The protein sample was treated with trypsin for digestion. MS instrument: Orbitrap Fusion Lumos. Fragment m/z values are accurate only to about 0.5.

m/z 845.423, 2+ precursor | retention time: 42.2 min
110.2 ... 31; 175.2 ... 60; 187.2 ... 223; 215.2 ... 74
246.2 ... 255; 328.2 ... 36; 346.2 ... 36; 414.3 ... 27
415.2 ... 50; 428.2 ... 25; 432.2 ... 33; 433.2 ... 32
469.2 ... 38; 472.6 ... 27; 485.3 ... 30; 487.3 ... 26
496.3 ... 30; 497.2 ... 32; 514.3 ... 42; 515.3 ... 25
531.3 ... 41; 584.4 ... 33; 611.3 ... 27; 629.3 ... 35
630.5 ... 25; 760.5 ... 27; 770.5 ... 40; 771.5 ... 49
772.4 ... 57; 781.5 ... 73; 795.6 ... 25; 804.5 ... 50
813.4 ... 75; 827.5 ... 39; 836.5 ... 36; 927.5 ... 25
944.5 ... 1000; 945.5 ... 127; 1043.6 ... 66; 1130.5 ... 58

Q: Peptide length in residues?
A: Number of residues: 17.

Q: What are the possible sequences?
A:
* TISGSNSVPSTQVADAR (0.99)

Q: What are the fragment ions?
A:
ion	m/z
y1	175.2
y2	246.2
y4	432.2
y5	531.3
y7	760.5
y9	944.5
y10	1043.6
y11	1130.5
b2	215.2
y4-H2O	414.3
y5-NH3	514.3
y9-NH3	927.5
b5-H2O	428.2
b7-H2O	629.3
a2	187.2
precursor-H2O(2+)	836.5
y9 13C	945.5

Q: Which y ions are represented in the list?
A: y1, y2, y4, y5, y7, y9, y10 and y11.

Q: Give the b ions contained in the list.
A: b2.

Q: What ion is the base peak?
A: m/z 944.5 is identified as y9, representing the last 9 residues (PSTQVADAR), charge 1+.

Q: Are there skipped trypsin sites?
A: Count: 0.